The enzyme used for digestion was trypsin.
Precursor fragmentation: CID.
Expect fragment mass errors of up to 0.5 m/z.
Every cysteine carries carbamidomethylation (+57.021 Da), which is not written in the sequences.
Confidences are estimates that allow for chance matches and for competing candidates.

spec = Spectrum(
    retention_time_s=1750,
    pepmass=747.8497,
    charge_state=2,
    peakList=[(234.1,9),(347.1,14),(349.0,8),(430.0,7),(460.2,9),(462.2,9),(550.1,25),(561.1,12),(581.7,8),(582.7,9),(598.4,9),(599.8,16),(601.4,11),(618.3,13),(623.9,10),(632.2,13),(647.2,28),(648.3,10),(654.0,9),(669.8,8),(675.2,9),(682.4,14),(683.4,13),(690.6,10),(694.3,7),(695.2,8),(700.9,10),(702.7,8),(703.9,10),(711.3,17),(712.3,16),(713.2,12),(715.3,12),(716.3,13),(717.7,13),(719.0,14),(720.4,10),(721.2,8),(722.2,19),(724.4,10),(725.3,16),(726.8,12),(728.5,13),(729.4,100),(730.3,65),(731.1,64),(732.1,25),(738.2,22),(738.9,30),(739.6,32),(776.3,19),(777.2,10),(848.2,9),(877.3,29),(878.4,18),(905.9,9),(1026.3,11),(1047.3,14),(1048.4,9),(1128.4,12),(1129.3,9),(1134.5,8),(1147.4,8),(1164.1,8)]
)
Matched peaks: {"234.1": "y(2)", "349.0": "y(3)", "462.2": "y(4)", "647.2": "y(6)", "776.3": "y(7)", "877.3": "y(8)", "1047.3": "y(10)", "1134.5": "y(11)", "618.3": "b(7)", "719.0": "b(8)", "848.2": "b(9)", "695.2": "y(14)-H2O 2+", "430.0": "b(5)-H2O", "1128.4": "b(12)-H2O", "738.9": "parent-H2O 2+", "739.6": "parent-NH3 2+", "648.3": "y(6) isotope", "777.2": "y(7) isotope", "878.4": "y(8) isotope", "1048.4": "y(10) isotope", "1129.3": "b(12)-H2O isotope"}
Candidate peptides:
  SSDASGLTEGQIDSK (99%)
Modifications: none; Calculated monoisotopic mass: 1493.6845 Da; Intensity explained: 30%; Bond coverage: 8 of 14; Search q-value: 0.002; Neutral mass: 1493.685 Da; Order taken from the database: S1-A4, G6-L7, G10-Q11, S14-K15